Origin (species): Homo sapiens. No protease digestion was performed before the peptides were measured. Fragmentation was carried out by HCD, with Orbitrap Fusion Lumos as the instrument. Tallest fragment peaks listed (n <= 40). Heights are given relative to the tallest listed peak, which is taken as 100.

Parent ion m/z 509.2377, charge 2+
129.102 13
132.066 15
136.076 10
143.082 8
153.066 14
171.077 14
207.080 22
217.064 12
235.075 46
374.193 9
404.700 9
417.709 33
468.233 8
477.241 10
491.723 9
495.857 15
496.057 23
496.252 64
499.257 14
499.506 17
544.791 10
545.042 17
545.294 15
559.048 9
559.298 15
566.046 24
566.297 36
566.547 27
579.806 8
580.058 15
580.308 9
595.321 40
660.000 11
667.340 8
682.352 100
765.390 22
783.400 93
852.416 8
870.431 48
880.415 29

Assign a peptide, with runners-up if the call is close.
M[Oxidation]STSVTRGY (confident)

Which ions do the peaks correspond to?
y6 at 682.352 | y7 at 783.400 | y4 at 496.252 | y8 at 870.431 | b2 at 235.075 | y5 at 595.321 | a2 at 207.080 | y7-18 at 765.390 | b2-64 at 171.077 | b2-18 at 217.064 | imm Y at 136.076 | precursor-64^2 at 477.241 | y8-18 at 852.416